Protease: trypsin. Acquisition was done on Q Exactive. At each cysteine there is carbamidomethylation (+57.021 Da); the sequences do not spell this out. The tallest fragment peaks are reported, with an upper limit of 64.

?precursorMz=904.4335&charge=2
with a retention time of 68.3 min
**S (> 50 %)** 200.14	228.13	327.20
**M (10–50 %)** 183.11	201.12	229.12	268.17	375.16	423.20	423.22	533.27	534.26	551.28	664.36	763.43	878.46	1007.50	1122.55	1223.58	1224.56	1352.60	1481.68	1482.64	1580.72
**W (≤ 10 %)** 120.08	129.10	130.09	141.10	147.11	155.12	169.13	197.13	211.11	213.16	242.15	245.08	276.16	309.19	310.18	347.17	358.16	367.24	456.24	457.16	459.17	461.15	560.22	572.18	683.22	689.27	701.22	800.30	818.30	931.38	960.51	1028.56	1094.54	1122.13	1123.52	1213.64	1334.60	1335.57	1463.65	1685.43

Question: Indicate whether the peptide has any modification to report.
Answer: None.

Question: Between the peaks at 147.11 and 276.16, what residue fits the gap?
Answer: The distance between the peaks is 129.05, which fits the residue mass of glutamate (E), 129.04.

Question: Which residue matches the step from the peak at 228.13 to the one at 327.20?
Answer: The difference is 99.07, which corresponds to valine (V), residue mass 99.07.

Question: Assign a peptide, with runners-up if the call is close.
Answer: NLVEETDEDVIQFEK (high, 99%)

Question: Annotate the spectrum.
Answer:
  120.08 imm. F
  129.10 y1-H2O
  130.09 y1-NH3
  147.11 y1
  200.14 a2
  201.12 internal VE-CO
  211.11 b2-NH3
  213.16 internal LV
  228.13 b2
  229.12 internal VE
  242.15 internal IQ
  245.08 internal DE
  276.16 y2
  309.19 b3-H2O
  310.18 b3-NH3
  327.20 b3
  358.16 internal VEE
  423.22 y3
  456.24 b4
  459.17 internal DEDV
  461.15 internal TDED
  533.27 y4-H2O
  534.26 y4-NH3
  551.28 y4
  664.36 y5
  763.43 y6
  878.46 y7
  1007.50 y8
  1122.55 y9
  1223.58 y10
  1334.60 y11-H2O
  1352.60 y11
  1463.65 y12-H2O
  1481.68 y12
  1580.72 y13

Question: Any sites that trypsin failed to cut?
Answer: Count: 0.

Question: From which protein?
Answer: acid phosphatase (LOC726737, A0A7M7FZB3), residues 160 to 174.